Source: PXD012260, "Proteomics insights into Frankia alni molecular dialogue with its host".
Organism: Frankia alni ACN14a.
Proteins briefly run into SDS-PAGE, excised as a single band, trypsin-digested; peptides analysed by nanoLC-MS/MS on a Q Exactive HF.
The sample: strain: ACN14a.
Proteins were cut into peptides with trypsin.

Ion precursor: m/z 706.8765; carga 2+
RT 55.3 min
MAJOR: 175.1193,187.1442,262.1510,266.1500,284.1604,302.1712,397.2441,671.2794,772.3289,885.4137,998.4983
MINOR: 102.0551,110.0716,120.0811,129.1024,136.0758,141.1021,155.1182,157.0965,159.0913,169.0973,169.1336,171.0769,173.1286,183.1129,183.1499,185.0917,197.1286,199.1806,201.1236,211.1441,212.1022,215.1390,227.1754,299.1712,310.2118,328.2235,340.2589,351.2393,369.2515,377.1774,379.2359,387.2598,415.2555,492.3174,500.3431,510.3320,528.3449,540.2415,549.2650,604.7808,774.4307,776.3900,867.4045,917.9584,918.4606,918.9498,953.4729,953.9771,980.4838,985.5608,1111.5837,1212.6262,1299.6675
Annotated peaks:
  175.1193 y1 +R
  262.1510 y2 +S
  377.1774 y3 +D
  540.2415 y4 +Y
  671.2794 y5 +M
  772.3289 y6 +T
  885.4137 y7 +L
  998.4983 y8 +L
  1111.5837 y9 +I
  1212.6262 y10 +T
  1299.6675 y11 +S
  201.1236 b2 +LS
  302.1712 b3 +T
  415.2555 b4 +I
  528.3449 b5 +L
  867.4045 y7-H2O
  980.4838 y8-H2O
  183.1129 b2-H2O
  284.1604 b3-H2O
  397.2441 b4-H2O
  510.3320 b5-H2O
  173.1286 a2
  387.2598 a4
  500.3431 a5
  187.1442 int(TI-CO)
  197.1286 int(TI-H2O)
  199.1806 int(IL-CO)
  215.1390 int(TI)
  227.1754 int(IL)
  310.2118 int(TIL-H2O)
  328.2235 int(TIL)
  340.2589 int(ILL)
  136.0758 Y immonium
Sequence: LSTILLTMYDSR
Assignment confidence: very high, 99%
Precursor error: +0.2 ppm; Bond coverage: 11 of 11; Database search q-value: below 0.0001; Measured neutral mass: 1411.738 Da; Order not fixed by the main ion series: none